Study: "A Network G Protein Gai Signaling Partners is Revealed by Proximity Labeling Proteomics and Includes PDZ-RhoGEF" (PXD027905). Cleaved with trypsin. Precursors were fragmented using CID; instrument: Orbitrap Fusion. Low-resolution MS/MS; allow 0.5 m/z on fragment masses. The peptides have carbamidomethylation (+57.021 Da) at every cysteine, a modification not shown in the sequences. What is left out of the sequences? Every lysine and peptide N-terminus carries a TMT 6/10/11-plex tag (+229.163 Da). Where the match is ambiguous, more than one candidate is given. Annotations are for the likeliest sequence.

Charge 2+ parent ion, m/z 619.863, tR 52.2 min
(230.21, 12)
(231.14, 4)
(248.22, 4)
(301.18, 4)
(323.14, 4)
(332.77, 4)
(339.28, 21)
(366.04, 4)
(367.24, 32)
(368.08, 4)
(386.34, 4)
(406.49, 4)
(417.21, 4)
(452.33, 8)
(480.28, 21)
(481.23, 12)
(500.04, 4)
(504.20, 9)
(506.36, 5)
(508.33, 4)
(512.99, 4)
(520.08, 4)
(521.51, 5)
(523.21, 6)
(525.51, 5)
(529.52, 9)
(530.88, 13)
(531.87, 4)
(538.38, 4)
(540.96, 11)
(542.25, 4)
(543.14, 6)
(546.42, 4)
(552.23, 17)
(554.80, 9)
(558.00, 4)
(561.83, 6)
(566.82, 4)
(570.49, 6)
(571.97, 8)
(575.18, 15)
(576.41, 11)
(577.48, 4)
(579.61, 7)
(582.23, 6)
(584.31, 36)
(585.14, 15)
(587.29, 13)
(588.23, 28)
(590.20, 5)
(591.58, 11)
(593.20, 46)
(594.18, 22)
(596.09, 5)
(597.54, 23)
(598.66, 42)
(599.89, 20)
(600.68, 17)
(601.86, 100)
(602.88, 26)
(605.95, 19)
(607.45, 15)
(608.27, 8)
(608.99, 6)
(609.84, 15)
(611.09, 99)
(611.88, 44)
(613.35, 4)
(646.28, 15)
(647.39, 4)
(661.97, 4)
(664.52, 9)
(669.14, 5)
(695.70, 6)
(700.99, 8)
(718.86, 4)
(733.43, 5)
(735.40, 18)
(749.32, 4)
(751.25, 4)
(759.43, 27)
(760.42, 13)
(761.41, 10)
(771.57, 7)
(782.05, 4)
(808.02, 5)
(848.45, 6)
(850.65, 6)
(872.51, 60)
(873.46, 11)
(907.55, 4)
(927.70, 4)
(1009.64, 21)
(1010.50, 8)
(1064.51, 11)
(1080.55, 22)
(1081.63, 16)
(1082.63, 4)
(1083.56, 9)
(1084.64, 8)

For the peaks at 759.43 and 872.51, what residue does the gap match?
Between the peaks lies a gap of 113.08, matching leucine or isoleucine (L/I), for which the residue mass is 113.08.

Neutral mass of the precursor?
Neutral mass = 2 × (m/z − 1.00728) = 1237.711 Da.

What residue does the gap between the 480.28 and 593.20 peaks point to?
Peak-to-peak difference 112.92; matches leucine or isoleucine (L/I), residue mass 113.08.

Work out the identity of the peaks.
y3 +QNR = 417.21 | y4 +S = 504.20 | y5 +A = 575.18 | y6 +A = 646.28 | y7 +L = 759.43 | y8 +L = 872.51 | b1 +H = 367.24 | b2 +L = 480.28 | b3 +L = 593.20 | b4 +A = 664.52 | b5 +A = 735.40 | b8 +SQN = 1064.51 | a1 = 339.28 | a2 = 452.33 | parent-H2O++ = 611.09 | b1 13C = 368.08 | b3 13C = 594.18 | y6 13C = 647.39 | y7 13C = 760.42 | y8 13C = 873.46

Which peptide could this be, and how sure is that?
HLLAASQNR
Chance of being right: 99%
Could also be: none in contention

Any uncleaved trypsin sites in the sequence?
There are none.

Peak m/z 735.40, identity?
m/z 735.40 is labelled b5, which refers to the first 5 residues (HLLAA), charge 1+.